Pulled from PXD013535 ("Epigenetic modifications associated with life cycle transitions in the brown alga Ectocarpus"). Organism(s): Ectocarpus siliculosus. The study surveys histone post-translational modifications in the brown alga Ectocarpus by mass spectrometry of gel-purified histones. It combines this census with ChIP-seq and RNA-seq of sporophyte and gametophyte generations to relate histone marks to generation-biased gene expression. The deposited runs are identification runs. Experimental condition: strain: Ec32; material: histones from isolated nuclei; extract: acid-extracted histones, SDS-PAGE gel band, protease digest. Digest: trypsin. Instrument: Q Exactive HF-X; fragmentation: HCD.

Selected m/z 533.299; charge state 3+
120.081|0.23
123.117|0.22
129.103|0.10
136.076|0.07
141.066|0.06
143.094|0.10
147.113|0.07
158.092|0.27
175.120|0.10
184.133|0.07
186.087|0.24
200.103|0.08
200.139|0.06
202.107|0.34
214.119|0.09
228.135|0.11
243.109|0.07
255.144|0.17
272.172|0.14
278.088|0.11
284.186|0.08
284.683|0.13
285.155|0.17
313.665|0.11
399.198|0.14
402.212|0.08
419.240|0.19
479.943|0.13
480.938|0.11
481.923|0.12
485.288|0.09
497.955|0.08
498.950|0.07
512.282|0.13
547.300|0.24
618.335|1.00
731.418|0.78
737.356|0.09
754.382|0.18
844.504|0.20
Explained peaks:
- 120.081: imm. F
- 158.092: a2
- 175.120: y1
- 186.087: b2
- 200.103: internal AQ
- 200.139: internal NL-CO
- 214.119: internal VN
- 228.135: internal NL
- 243.109: internal NQ
- 255.144: y2-NH3
- 272.172: y2
- 285.155: b3
- 399.198: b4
- 402.212: y3-NH3
- 419.240: y3
- 512.282: b5
- 547.300: y4
- 618.335: y5
- 731.418: y6
- 737.356: b7-NH3
- 754.382: b7
- 844.504: y7
Top candidate: NAVNLNQLIAQFPR
Conf.: 99%
Not ruled out: nothing close
Mods: none | Calculated mass: 1596.8736 Da | Intensity explained: 70% | Cleavages seen: 11 of 13 | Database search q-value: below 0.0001 | Species: Ectocarpus siliculosus